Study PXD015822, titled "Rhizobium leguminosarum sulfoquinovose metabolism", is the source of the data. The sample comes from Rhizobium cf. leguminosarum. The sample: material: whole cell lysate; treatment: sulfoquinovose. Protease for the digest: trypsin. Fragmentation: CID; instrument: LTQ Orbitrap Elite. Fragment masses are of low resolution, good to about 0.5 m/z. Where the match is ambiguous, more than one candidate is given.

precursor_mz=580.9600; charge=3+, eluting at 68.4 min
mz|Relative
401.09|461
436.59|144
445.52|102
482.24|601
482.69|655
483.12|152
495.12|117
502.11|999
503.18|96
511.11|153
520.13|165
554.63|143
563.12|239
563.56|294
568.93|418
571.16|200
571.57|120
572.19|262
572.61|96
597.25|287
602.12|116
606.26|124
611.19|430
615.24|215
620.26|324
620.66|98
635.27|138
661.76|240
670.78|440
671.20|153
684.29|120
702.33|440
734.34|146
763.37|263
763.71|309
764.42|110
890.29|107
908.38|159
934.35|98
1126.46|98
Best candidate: KFDMIVSSMSITPER (confidence 99%)
Theoretical neutral mass: 1739.8586 Da; Mass error: -0.3 ppm; Bond coverage: 7 of 14; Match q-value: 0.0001; Order taken from the database: K1-I5, P13-R15
Matched peaks: 502.11 is y4 | 401.09 is y3 | 670.78 is b12²⁺ | 702.33 is y6 | 611.19 is b11-H2O²⁺ | 620.26 is b11²⁺ | 563.56 is b10²⁺ | 597.25 is y5-H2O | 661.76 is b12-H2O²⁺ | 615.24 is y5 | 520.13 is b9²⁺ | 908.38 is b8 | 734.34 is b6 | 635.27 is b5 | 684.29 is y6-H2O | 495.12 is y9-H2O²⁺ | 1126.46 is b10 | 503.18 is y4+i